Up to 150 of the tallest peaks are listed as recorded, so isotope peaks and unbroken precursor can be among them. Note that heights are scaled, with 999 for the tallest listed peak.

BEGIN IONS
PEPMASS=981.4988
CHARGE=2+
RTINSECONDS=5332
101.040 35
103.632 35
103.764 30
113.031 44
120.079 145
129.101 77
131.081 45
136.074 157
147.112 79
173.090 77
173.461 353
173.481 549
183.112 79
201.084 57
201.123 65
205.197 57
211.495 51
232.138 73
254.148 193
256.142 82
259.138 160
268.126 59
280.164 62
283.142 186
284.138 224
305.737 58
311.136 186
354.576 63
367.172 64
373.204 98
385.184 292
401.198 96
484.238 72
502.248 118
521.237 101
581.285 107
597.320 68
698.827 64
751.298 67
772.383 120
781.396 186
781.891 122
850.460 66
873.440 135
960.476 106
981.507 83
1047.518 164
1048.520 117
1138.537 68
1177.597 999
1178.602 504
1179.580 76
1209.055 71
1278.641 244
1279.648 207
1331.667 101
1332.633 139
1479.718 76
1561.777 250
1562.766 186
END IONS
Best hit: LSAEPWTPETGLVTDAFK
Probability correct: 0.90
Modified residues: none; Chemical formula: C90H136N20O29; Mass error: +2.5 ppm; Organism: Labeo rohita; Measured neutral mass: 1960.983 Da
Annotated peaks: 120.079: imm. F, 129.101: y1-H2O, 147.112: y1, 183.112: b2-H2O, 201.123: b2, 254.148: b3-H2O, 367.172: internal-PWT-H2O, 373.204: a4, 385.184: internal-PWT, 401.198: b4, 581.285: y5, 597.320: internal-PETGLV, 772.383: y14-H2O 2+, 781.396: y14 2+, 781.891: y14 2+ 13C, 850.460: y8, 1177.597: y11, 1178.602: y11 13C, 1278.641: y12, 1279.648: y12 13C, 1561.777: y14

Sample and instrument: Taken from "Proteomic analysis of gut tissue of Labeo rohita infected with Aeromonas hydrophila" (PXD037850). Sample species: Labeo rohita. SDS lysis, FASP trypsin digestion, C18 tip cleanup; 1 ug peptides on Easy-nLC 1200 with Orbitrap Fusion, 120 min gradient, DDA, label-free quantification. The proteins had been digested by trypsin. Setup: Orbitrap Fusion, HCD.